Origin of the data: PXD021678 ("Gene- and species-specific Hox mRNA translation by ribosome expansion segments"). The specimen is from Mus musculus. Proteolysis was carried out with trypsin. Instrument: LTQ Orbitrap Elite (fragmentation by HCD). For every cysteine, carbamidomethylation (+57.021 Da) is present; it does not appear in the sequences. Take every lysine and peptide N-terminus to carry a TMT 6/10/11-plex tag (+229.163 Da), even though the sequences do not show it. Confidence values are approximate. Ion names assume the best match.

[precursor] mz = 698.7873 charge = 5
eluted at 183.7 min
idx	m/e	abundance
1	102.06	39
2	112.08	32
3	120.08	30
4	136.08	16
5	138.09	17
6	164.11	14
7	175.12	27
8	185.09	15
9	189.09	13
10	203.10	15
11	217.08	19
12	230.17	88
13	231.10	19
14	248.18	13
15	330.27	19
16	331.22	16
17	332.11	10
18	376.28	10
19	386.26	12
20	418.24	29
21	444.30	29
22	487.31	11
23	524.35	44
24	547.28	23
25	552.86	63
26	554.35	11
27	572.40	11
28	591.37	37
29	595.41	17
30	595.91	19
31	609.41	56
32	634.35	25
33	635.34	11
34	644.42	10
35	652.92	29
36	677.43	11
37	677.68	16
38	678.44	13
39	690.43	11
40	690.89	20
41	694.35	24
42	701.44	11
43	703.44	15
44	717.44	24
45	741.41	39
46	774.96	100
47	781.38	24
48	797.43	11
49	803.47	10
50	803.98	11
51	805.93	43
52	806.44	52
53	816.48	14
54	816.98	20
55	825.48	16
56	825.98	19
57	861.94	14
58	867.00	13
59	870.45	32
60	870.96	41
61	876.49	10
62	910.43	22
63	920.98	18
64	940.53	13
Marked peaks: 175.12 (y1 +R); 418.24 (y4 +GSV); 547.28 (y5 +E); 694.35 (y6 +F); 781.38 (y7 +S); 910.43 (y8 +E); 634.35 (y9++ +K); 690.89 (y10++ +L); 741.41 (y11++ +T); 805.93 (y12++ +E); 870.45 (y13++ +E); 920.98 (y14++ +T); 331.22 (b1 +T); 444.30 (b2 +L); 591.37 (b3 +F); 690.43 (b4 +V); 524.35 (b5++ +K); 552.86 (b6++ +G); 609.41 (b7++ +L); 652.92 (b8++ +S); 717.44 (b9++ +E); 774.96 (b10++ +D); 825.48 (b11++ +T); 940.53 (b13++ +TE); 797.43 (y12-NH3++); 861.94 (y13-NH3++); 644.42 (b8-NH3++); 816.48 (b11-H2O++); 816.98 (b11-NH3++); 867.00 (b12-H2O++); 185.09 (TT-H2O internal); 189.09 (SE-CO internal); 203.10 (TT internal); 217.08 (SE internal); 231.10 (TE internal); 332.11 (SED internal); 487.31 (KE internal); 572.40 (TLK internal); 701.44 (ETLK internal); 102.06 (imm(E)); 120.08 (imm(F)); 230.17 (tag ion); 806.44 (y12++ isotope); 825.98 (b11++ isotope); 870.96 (y13++ isotope)
Candidate peptides:
#1 TLFVKGLSEDTTEETLKESFEGSVR (prob. 0.99)
Elemental formula: C146[13C]12H256N33[15N]3O51
Calculated monoisotopic mass: 3488.8859 Da
Precursor error: +4.1 ppm
Cleavages seen: 22 of 24
Source protein: Nucleolin (Ncl, P09405)
Protein positions: 570-594
Order not shown by the fragments: G22-V24